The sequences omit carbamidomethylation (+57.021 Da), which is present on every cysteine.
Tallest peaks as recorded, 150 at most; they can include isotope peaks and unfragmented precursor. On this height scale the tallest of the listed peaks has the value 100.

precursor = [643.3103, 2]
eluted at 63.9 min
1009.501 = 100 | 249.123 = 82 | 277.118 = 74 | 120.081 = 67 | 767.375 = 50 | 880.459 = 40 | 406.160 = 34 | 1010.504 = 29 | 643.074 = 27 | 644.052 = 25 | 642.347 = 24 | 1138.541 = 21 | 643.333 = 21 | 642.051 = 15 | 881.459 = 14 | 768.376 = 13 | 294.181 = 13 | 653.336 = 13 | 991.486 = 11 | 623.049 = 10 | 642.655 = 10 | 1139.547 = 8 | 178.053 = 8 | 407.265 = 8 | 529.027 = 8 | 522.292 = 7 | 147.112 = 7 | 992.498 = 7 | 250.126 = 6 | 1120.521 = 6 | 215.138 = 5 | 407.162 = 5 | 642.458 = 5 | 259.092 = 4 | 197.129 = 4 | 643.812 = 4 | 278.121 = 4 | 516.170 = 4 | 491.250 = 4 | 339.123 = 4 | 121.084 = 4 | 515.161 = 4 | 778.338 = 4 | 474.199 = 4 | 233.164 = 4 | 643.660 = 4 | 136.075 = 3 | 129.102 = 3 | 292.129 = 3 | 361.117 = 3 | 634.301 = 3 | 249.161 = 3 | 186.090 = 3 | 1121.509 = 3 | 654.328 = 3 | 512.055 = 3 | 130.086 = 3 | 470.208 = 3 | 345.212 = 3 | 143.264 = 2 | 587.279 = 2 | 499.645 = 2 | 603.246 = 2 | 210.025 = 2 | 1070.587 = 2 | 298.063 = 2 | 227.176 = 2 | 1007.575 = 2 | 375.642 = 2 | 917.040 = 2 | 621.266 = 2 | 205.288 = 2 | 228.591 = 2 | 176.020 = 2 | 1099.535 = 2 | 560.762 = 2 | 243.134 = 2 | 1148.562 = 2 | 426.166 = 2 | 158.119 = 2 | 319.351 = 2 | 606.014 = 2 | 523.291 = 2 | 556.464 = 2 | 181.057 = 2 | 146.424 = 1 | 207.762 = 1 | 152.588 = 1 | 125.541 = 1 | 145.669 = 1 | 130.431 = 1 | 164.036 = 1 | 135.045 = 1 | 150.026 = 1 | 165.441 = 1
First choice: FEEINMDLFK
How sure: 0.99
Modified residues: none
Calculated mass: 1284.6060 Da
Precursor error: +0.0 ppm
Backbone bonds with an ion: 9 of 9
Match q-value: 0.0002
From protein: Endoplasmic reticulum chaperone BiP (bip1, P36604)
Residues: 332-341
Taxon: Schizosaccharomyces pombe
Stretches of unproven order: none
Assigned peaks: 147.11 [y1] | 294.18 [y2] | 407.27 [y3] | 522.29 [y4] | 653.34 [y5] | 767.38 [y6] | 880.46 [y7] | 1009.50 [y8] | 1138.54 [y9] | 277.12 [b2] | 406.16 [b3] | 129.10 [y1-H2O] | 130.09 [y1-NH3] | 991.49 [y8-H2O] | 249.12 [a2] | 634.30 [p-H2O²⁺] | 215.14 [int EI-CO] | 243.13 [int EI] | 259.09 [int EE] | 361.12 [int NMD] | 474.20 [int INMD] | 120.08 [F immonium] | 121.08 [F immonium isotope] | 250.13 [a2 isotope] | 278.12 [b2 isotope] | 407.16 [b3 isotope] | 523.29 [y4 isotope] | 768.38 [y6 isotope] | 881.46 [y7 isotope] | 992.50 [y8-H2O isotope] | 1010.50 [y8 isotope] | 1139.55 [y9 isotope]

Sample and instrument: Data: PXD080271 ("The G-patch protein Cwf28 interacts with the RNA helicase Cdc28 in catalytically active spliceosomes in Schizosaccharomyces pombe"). This one is from Schizosaccharomyces pombe. Sample details: strain: h- cwf28-TAP::KanMX4; genotype: Cwf28 C-terminally TAP-tagged; material: tandem affinity purification eluate from cells; treatment: bait: Cwf28-TAP; medium: YE + 5S, 32 °C; extract: tandem affinity purification, tryptic digest. Proteolysis: trypsin. Tandem mass spectra were obtained on LTQ Orbitrap Elite by means of HCD fragmentation.